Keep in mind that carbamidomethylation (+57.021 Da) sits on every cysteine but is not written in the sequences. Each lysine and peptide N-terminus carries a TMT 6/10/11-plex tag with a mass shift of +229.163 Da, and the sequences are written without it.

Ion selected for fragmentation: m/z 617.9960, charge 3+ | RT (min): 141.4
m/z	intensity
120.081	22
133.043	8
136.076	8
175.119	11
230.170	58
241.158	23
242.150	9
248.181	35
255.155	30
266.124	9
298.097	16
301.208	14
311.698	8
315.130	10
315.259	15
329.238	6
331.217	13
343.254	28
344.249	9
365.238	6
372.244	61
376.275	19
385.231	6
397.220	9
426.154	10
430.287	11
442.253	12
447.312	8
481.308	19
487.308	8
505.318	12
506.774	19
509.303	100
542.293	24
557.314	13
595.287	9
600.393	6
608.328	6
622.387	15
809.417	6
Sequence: AAHIFNEALVCHQI 0.99
Modified residues: only the fixed ones
Chemical formula: C80[13C]4H131N22[15N]O22S
Theoretical neutral mass: 1850.9664 Da
Precursor error: -0.1 ppm
Cleavages seen: 9 of 13
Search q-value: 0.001
Protein match: Unconventional myosin-Ib (MYO1B, O43795)
Position in protein: 603-616
Termini: one end was not made by the enzyme
Residues the ladder does not order: L9-C11, H12-I14
Peak annotations:
y3	397.22
b1	301.21
b2	372.24
b3	509.30
b3^2	255.16
b4	622.39
b4^2	311.70
b5^2	385.23
b6^2	442.25
b7^2	506.77
b8^2	542.29
y2-18	242.15
a2	344.25
a3	481.31
int. HQ	266.12
int. CH	298.10
int. NEA	315.13
int. CHQ	426.15
imm F	120.08
imm C(cam)	133.04
cleaved tag	230.17

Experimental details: In terms of species, the sample is from Homo sapiens. Recorded for this sample: material: lung tissue; clinical group: never-smoker lung adenocarcinoma without EGFR or ALK alteration; extract: tryptic peptides, high-pH reversed-phase fraction, global proteome; fraction: 1. Digestion protease: trypsin. Precursors were fragmented using HCD; instrument: Q Exactive.